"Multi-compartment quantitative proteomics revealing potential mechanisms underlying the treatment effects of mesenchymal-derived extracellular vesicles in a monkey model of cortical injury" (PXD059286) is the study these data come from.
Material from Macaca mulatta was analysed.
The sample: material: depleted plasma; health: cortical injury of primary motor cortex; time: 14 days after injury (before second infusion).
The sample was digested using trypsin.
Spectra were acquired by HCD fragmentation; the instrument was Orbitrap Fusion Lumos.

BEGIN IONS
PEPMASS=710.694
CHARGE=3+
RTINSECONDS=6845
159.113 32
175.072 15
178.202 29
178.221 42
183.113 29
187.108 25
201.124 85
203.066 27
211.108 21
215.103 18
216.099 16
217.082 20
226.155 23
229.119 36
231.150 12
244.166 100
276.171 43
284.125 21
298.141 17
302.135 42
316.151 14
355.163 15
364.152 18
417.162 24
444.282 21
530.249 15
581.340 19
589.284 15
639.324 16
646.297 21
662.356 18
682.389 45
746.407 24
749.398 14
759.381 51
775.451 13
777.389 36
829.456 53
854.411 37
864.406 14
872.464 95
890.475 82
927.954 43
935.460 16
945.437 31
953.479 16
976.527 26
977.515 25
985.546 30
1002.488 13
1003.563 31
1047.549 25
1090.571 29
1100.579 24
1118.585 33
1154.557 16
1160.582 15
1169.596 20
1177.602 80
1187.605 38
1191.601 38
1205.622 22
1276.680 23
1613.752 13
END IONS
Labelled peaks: y2 (244.17), y4 (444.28), y5 (581.34), y6 (682.39), y7 (829.46), y8 (976.53), y9 (1090.57), y10 (1177.60), y11 (1276.68), y16++ (927.95), b2 (276.17), b5 (639.32), b7 (854.41), b8 (953.48), b10 (1154.56), y2-H2O (226.16), y10-NH3 (1160.58), b6-NH3++ (355.16), b8-H2O (935.46), internal SEF (364.15)
Best candidate: FKSEFSQVSNFFTHSLPK (very strong, 99%)
PTMs: none; Elemental formula: C100H144N24O28; Calculated monoisotopic mass: 2129.0582 Da; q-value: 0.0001; Protein match: Histidine-rich glycoprotein (EGK_11809, G7MJ28); Residues: 503-520